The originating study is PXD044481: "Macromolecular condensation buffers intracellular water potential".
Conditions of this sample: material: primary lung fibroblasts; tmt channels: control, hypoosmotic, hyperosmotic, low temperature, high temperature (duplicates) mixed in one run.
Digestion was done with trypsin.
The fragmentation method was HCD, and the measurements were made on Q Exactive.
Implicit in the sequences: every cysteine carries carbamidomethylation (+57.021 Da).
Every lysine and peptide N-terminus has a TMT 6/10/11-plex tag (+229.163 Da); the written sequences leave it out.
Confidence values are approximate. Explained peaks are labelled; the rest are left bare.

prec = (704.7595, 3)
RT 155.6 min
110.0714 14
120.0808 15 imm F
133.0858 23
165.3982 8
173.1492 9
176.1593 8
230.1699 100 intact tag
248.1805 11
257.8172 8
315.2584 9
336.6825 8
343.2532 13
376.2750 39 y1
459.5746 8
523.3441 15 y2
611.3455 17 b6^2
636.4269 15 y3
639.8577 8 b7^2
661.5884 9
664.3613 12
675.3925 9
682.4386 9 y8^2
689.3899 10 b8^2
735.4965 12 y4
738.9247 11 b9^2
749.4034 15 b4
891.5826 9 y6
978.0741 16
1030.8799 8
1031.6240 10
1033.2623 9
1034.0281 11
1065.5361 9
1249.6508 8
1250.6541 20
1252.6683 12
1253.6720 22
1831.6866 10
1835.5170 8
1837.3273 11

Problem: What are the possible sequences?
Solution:
1) YQLDKDGVVLFK - 99%

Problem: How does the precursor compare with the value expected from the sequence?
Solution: The m/z calculates to 704.7606, so the error is -1.5 ppm.